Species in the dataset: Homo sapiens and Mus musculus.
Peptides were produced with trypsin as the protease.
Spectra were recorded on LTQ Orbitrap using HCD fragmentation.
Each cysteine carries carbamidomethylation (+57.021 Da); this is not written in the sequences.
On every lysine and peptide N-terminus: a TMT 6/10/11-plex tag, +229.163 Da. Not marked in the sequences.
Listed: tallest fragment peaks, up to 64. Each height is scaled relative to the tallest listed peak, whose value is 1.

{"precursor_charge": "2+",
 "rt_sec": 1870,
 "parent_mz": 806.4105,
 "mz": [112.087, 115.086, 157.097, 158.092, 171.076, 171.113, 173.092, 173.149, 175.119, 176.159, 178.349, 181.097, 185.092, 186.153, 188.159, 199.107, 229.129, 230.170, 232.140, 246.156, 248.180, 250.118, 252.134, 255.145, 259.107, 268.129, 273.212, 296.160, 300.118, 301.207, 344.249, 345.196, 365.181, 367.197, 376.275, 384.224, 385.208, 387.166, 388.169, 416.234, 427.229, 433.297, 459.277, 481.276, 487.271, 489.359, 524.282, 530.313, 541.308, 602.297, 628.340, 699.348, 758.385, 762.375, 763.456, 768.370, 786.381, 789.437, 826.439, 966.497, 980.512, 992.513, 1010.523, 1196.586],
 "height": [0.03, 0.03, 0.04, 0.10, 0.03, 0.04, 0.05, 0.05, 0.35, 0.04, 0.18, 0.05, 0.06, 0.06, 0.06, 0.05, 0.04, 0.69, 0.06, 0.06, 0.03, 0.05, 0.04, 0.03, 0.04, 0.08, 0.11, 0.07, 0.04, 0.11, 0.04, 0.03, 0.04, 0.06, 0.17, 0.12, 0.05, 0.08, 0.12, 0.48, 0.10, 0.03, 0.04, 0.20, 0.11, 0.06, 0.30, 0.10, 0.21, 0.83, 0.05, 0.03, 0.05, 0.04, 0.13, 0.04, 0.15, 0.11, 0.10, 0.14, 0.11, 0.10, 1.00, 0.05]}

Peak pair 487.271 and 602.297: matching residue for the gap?
Taking the difference yields 115.026, in agreement with aspartate (D), residue mass 115.027.

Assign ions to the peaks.
y1 175.12, y2 246.16, y5 541.31, y6 628.34, y8 826.44, y10 1010.52, y12 1196.59, b1 301.21, b2 416.23, b3 487.27, b4 602.30, b5 699.35, b6 786.38, y1-NH3 158.09, y2-NH3 229.13, y4-NH3 427.23, y5-NH3 524.28, y10-H2O 992.51, b6-H2O 768.37, a1 273.21, a3 459.28, a6 758.39, int(PS-CO) 157.10, int(PT-CO) 171.11, int(TA) 173.09, int(PT-H2O) 181.10, int(PS) 185.09, int(PT) 199.11, int(PPT) 296.16, int(DPS) 300.12, int(PPTA) 367.20, imm(R-NH3) 112.09, tag ion 230.17

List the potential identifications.
ADADPSPTSPPTAR
Confidence: near certain, 99%

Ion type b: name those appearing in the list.
b1, b2, b3, b4, b5 and b6.

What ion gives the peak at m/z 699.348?
The signal at m/z 699.348 is annotated b5: the first 5 residues (ADADP), charge 1+.